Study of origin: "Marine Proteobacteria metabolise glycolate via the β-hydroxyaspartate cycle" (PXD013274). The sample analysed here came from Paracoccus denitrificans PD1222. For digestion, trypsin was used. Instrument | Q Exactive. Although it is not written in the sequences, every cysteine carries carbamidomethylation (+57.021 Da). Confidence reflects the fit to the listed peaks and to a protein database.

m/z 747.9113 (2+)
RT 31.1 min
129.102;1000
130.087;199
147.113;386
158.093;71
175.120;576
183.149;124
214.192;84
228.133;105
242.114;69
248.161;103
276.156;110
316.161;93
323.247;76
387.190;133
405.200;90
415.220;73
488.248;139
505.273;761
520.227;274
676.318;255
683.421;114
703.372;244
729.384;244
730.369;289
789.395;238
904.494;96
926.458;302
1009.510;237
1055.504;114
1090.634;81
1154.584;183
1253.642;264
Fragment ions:
147.113 → y1
276.156 → y2
405.200 → y3
520.227 → y4
676.318 → y6
789.395 → y7
926.458 → y8
1055.504 → y9
1253.642 → y11
1090.634 → b10
129.102 → y1-H2O
130.087 → y1-NH3
387.190 → y3-H2O
323.247 → b3-H2O
214.192 → a2
Peptide: KIVVEHLGVDEEK
Confidence: very high
Runners-up: -
Mods: none
Calculated mass: 1493.8090 Da
Precursor mass error: -0.6 ppm
Bonds covered: 9 of 12
Protein match: Acyl carrier protein (acpP, A1B2X1)
Species: Paracoccus denitrificans
Order taken from the database: K1-I2, G8-V9